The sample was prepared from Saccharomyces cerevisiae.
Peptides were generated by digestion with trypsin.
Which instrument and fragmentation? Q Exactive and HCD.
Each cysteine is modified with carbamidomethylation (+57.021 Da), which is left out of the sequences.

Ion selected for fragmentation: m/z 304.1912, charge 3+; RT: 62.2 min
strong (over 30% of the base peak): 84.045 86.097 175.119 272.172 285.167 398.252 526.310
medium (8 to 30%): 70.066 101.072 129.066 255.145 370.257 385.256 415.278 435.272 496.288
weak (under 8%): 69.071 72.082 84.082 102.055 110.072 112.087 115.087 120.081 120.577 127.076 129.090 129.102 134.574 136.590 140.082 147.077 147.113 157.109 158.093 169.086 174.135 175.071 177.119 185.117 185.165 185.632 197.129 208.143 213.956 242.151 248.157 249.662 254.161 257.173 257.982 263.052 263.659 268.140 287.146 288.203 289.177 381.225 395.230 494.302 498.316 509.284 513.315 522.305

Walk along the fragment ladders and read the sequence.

With a charge of 3+, the precursor at m/z 304.1912 amounts to 909.552 Da as a neutral molecule.

y series, read from the C-terminus, starting from water plus a proton (19.018):
y1 175.119: +156.101 = R
y2 272.172: +97.053 = P
y3 385.256: +113.084 = L/I
y4 513.315: +128.059 = Q
Taking the last y ion from MH+ leaves 397.24 = a gap (residues unknown)

From the N-terminus, the b series, with one proton (1.007) as its origin:
b2 285.167: +284.160 = possibly Q + R
b3 398.252: +113.085 = L/I
b4 526.310: +128.058 = Q
MH+ minus water minus the last b ion: 366.24 = a gap (residues unknown)

Reading, N- to C-terminus: (284.160 Da)LQLPR (unresolved stretches are given as masses). Leu and Ile weigh the same, so both are written L.

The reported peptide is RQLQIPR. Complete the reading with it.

- RQ: calculated 284.160, observed 284.160
Total: 909.551 Da calculated, 909.552 Da from the precursor.

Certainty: near certain, 99%
Peaks accounted for:
86.097	imm(L/I)
272.172	y(2)
84.045	imm(Q-17)
285.167	b(2)
175.119	y(1)
526.310	b(4)
398.252	b(3)
385.256	y(3)
101.072	imm(Q)
496.288	y(4)-17
255.145	y(2)-17
70.066	imm(P)
370.257	a(3)
513.315	y(4)
136.590	y(2)^2
498.316	a(4)
157.109	y(1)-18
257.173	a(2)
112.087	imm(R-17)
509.284	b(4)-17
263.659	b(4)^2
381.225	b(3)-17
158.093	y(1)-17
254.161	y(2)-18
268.140	b(2)-17
242.151	int QL
134.574	b(2)-17^2